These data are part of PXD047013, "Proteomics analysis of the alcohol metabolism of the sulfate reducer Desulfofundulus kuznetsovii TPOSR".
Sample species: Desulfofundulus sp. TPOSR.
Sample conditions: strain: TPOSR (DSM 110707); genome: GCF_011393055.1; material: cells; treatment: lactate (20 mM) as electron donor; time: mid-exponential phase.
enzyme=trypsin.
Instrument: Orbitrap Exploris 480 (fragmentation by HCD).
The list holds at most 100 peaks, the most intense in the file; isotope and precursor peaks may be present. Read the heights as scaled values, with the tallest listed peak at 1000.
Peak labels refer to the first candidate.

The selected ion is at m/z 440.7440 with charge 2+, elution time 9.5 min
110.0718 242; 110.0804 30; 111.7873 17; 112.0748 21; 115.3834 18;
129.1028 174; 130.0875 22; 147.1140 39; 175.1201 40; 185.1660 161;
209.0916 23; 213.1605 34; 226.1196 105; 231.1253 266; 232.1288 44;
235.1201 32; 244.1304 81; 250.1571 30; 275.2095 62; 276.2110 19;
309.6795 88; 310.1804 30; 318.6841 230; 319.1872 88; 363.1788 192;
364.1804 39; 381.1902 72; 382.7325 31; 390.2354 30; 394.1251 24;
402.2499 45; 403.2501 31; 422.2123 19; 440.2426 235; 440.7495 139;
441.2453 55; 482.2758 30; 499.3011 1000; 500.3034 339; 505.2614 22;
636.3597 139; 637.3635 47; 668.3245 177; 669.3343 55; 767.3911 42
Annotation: y1 at 147.1140, y2 at 275.2095, y3 at 390.2354, y4 at 505.2614, y5 at 668.3245, y6 at 767.3911, b2 at 213.1605, y1-H2O at 129.1028, y1-NH3 at 130.0875, y4-H2O(2+) at 244.1304, a2 at 185.1660, y2 M+1 at 276.2110
Suggested sequence: LVYDDKK, 0.99
Modifications: none
Chemical formula: C40H65N9O13
Precursor error: +3.7 ppm
Explained intensity: 19%
Protein match: Glycyl radical protein (GFC01_15735, A0A6N7IUB7)
Observed mass: 879.473 Da
Order not shown by the fragments: none